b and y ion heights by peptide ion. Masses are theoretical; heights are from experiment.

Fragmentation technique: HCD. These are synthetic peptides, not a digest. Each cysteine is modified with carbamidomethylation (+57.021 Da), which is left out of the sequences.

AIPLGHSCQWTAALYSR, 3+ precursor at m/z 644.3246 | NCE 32
[175.119,9] = y1
[185.128,15] = b2
[262.151,8] = y2
[282.181,2] = b3
[425.214,29] = y3
[538.298,32] = y4
[609.336,50] = y5
[680.373,77] = y6
[740.344,11] = y12(2+)
[768.854,15] = y13(2+)
[781.420,58] = y7
[825.396,10] = y14(2+)
[873.923,100] = y15(2+)
[967.500,21] = y8
[1095.558,7] = y9
[1255.589,11] = y10
[1342.621,19] = y11

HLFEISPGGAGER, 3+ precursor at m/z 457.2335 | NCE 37
[175.119,20] = y1
[216.614,1] = y4(2+)
[251.150,56] = b2
[304.162,1] = y2
[322.162,26] = y7(2+)
[361.183,8] = y3
[364.192,1] = b6(2+)
[398.219,15] = b3
[422.220,1] = y9(2+)
[432.220,5] = y4
[489.242,26] = y5
[527.261,41] = b4
[546.263,100] = y6
[640.345,8] = b5
[643.316,49] = y7
[727.377,2] = b6
[730.348,5] = y8

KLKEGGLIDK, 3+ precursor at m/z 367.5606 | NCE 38
[147.113,57] = y1
[242.186,14] = b2
[244.658,1] = y4(2+)
[262.140,100] = y2
[370.281,2] = b3
[375.224,36] = y3
[430.248,5] = y8(2+)
[488.308,5] = y4
[499.324,1] = b4
[545.329,3] = y5
[602.351,14] = y6
[613.367,5] = b6
[726.451,7] = b7
[731.393,21] = y7
[859.488,4] = y8

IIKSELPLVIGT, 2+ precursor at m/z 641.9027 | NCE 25
[120.066,3] = y1
[177.087,9] = y2
[227.175,7] = b2
[290.171,17] = y3
[355.270,2] = b3
[389.239,3] = y4
[391.245,6] = b7(2+)
[442.302,1] = b4
[447.787,13] = b8(2+)
[497.321,48] = b9(2+)
[553.863,11] = b10(2+)
[571.345,6] = b5
[582.374,6] = b11(2+)
[599.376,21] = y6
[684.429,27] = b6
[712.460,3] = y7
[781.482,2] = b7
[894.566,31] = b8
[928.535,1] = y9
[993.634,100] = b9
[1056.630,9] = y10
[1106.718,19] = b10
[1163.740,2] = b11
[1169.714,1] = y11

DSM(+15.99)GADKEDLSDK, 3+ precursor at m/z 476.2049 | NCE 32
[147.113,39] = y1
[203.066,19] = b2
[262.140,21] = y2
[349.172,39] = y3
[350.102,5] = b3
[417.714,13] = y7(2+)
[462.256,31] = y4
[475.227,16] = y8(2+)
[510.746,13] = y9(2+)
[539.257,100] = y10(2+)
[577.283,28] = y5
[612.774,37] = y11(2+)
[706.325,29] = y6
[834.420,11] = y7
[949.447,13] = y8
[1077.506,3] = y10

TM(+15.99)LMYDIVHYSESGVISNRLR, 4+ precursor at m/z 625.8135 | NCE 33
[175.119,38] = y1
[249.090,51] = b2
[288.203,9] = y2
[362.174,16] = b3
[501.296,13] = y9(2+)
[506.599,30] = y13(3+)
[539.622,9] = y14(3+)
[565.817,9] = y10(2+)
[609.333,45] = y11(2+)
[615.659,6] = y16(3+)
[670.013,17] = y17(3+)
[690.865,99] = y12(2+)
[713.693,13] = y18(3+)
[751.388,24] = y19(3+)
[759.395,100] = y13(2+)
[800.400,10] = y20(3+)
[808.929,38] = y14(2+)
[865.471,25] = y15(2+)
[922.984,22] = y16(2+)
[1004.516,28] = y17(2+)

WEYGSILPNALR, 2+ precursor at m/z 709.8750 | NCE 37
[175.119,27] = y1
[288.203,3] = y2
[316.129,37] = b2
[342.214,3] = y6(2+)
[359.240,5] = y3
[473.283,3] = y4
[479.193,2] = b3
[570.336,84] = y5
[683.420,49] = y6
[796.504,26] = y7
[883.536,25] = y8
[940.557,73] = y9
[1103.621,100] = y10
[1232.663,24] = y11

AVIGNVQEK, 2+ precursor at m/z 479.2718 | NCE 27
[147.113,2] = y1
[171.113,44] = b2
[276.155,3] = y2
[284.197,5] = b3
[309.166,1] = y5(2+)
[341.218,1] = b4
[394.219,44] = y7(2+)
[404.214,6] = y3
[443.753,2] = y8(2+)
[455.261,1] = b5
[503.282,5] = y4
[554.330,1] = b6
[617.325,12] = y5
[674.347,86] = y6
[682.388,1] = b7
[787.431,100] = y7
[811.431,1] = b8
[886.499,1] = y8

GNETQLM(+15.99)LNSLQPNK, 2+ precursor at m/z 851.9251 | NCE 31
[147.113,3] = y1
[172.072,15] = b2
[261.156,9] = y2
[301.114,11] = b3
[358.208,100] = y3
[402.162,7] = b4
[486.267,8] = y4
[530.221,3] = b5
[587.318,1] = y10(2+)
[599.351,4] = y5
[643.305,4] = b6
[651.348,1] = y11(2+)
[686.383,9] = y6
[701.872,1] = y12(2+)
[790.340,3] = b7
[800.426,16] = y7
[903.424,1] = b8
[913.510,19] = y8
[1017.467,1] = b9
[1060.546,16] = y9
[1104.499,1] = b10
[1173.630,16] = y10
[1217.583,1] = b11
[1301.688,6] = y11
[1345.642,1] = b12
[1402.736,3] = y12

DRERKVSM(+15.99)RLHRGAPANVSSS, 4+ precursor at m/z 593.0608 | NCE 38
[106.050,58] = y1
[193.082,100] = y2
[272.135,5] = b2
[279.143,12] = b4(2+)
[280.114,10] = y3
[343.191,7] = b5(2+)
[392.208,4] = b9(3+)
[401.178,6] = b3
[436.241,5] = b7(2+)
[562.290,18] = y16(3+)
[570.309,8] = b14(3+)
[626.339,27] = b16(3+)
[644.351,10] = b10(2+)
[657.022,5] = y18(3+)
[664.354,88] = b17(3+)
[676.363,32] = y13(2+)
[685.374,11] = b5
[697.376,14] = b18(3+)
[700.036,19] = y19(3+)
[726.387,7] = b19(3+)
[996.027,4] = b17(2+)

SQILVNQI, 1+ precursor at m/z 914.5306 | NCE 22
[216.098,9] = b2
[260.160,8] = y2
[329.182,33] = b3
[374.203,34] = y3
[442.266,69] = b4
[473.272,28] = y4
[541.334,100] = b5
[586.356,27] = y5
[655.377,32] = b6
[699.440,16] = y6
[783.436,63] = b7

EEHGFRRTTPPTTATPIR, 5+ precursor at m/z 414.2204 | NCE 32
[175.119,33] = y1
[193.132,23] = y3(2+)
[243.655,3] = y4(2+)
[259.092,1] = b2
[288.203,22] = y2
[372.184,4] = b9(3+)
[385.256,100] = y3
[396.151,1] = b3
[404.535,3] = b10(3+)
[436.886,1] = b11(3+)
[470.569,1] = b12(3+)
[486.303,11] = y4
[557.341,4] = y5
[557.773,6] = b9(2+)
[606.299,1] = b10(2+)
[705.350,12] = b12(2+)
[755.873,11] = b13(2+)
[791.392,1] = b14(2+)

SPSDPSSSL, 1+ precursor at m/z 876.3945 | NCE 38
[132.102,5] = y1
[185.092,100] = b2
[219.134,23] = y2
[272.124,41] = b3
[306.166,10] = y3
[387.151,69] = b4
[393.198,7] = y4
[484.204,7] = b5
[490.251,49] = y5
[571.236,6] = b6
[605.278,2] = y6
[658.268,3] = b7
[789.362,2] = y8

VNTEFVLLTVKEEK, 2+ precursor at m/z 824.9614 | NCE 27
[147.113,18] = y1
[214.119,40] = b2
[276.155,25] = y2
[315.166,22] = b3
[405.198,10] = y3
[444.209,23] = b4
[533.293,27] = y4
[591.277,27] = b5
[603.361,8] = y10(2+)
[632.361,19] = y5
[667.882,6] = y11(2+)
[690.346,18] = b6
[718.406,57] = y12(2+)
[733.409,64] = y6
[775.427,40] = y13(2+)
[846.493,67] = y7
[916.514,5] = b8
[959.577,100] = y8
[1058.646,78] = y9
[1205.714,82] = y10
[1334.757,25] = y11
[1373.767,13] = b12
[1435.804,39] = y12
[1502.810,7] = b13